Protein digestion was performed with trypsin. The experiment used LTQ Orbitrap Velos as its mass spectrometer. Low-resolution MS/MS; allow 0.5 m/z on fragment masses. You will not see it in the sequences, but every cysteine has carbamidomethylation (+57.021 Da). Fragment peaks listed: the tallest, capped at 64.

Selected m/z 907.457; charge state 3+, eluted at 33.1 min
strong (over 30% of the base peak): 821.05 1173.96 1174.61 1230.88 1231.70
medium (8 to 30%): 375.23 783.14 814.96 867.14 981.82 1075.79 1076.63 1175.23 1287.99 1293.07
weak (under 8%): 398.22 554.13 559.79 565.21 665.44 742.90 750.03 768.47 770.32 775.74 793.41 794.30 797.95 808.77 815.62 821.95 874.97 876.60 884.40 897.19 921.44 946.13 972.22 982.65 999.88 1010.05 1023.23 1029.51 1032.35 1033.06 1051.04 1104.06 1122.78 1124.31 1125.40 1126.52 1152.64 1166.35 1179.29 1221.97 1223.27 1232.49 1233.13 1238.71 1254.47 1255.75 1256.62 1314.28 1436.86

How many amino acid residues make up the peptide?
It has 25 residues.

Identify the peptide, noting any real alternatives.
FINPVSTASAFSSREPSSEYFIGVK
Certainty: 99%

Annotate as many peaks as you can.
b3 = 375.23; y13++ = 750.03; y22+++ = 783.14; y14++ = 793.41; b15++ = 797.95; y23-H2O+++ = 814.96; y23+++ = 821.05; y15++ = 867.14; y17++ = 946.13; y18++ = 981.82; y9 = 1029.51; y20++ = 1075.79; y22++ = 1173.96; y23++ = 1230.88; y11 = 1255.75; y11 isotope = 1256.62; b24++ = 1287.99